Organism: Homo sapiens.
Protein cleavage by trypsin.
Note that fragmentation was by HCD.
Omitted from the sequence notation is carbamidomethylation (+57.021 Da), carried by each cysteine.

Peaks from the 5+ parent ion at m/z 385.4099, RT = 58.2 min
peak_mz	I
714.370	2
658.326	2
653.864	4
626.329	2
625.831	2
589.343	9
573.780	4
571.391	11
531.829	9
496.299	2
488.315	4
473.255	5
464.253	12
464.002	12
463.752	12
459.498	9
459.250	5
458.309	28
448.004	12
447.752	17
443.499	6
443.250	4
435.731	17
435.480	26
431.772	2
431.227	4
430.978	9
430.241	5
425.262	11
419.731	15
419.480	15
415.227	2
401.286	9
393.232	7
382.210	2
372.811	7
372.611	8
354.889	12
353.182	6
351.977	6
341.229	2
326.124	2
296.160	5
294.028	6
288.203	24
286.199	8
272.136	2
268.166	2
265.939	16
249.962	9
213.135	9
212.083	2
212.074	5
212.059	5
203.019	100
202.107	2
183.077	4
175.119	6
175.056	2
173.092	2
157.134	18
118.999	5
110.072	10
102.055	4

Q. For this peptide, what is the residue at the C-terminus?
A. R, that is, arginine.

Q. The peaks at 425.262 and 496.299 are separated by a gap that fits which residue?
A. The separation is 71.037, consistent with alanine (A) at residue mass 71.037.

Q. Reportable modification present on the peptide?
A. Yes. Modification list: oxidation on M4.

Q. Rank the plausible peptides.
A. ALRM[+15.9949]EEDSIRLPAHLR
Match probability: 0.99

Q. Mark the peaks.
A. 175.12 is y1; 288.20 is y2; 425.26 is y3; 213.14 is y3(2+); 496.30 is y4; 431.77 is y7(2+); 488.32 is y8(2+); 531.83 is y9(2+); 354.89 is y9(3+); 589.34 is y10(2+); 393.23 is y10(3+); 653.86 is y11(2+); 341.23 is b3; 714.37 is b12(2+); 157.13 is a2; 372.61 is p-CH4SO(5+); 102.06 is Imm-E; 110.07 is Imm-H; 372.81 is p-CH4SO(5+) M+1

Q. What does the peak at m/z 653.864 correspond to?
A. The m/z 653.864 peak is y11(2+), meaning the last 11 residues (EDSIRLPAHLR), charge 2+.

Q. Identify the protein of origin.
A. Transcription factor ETV6 (ETV6, P41212), residues 40 to 55.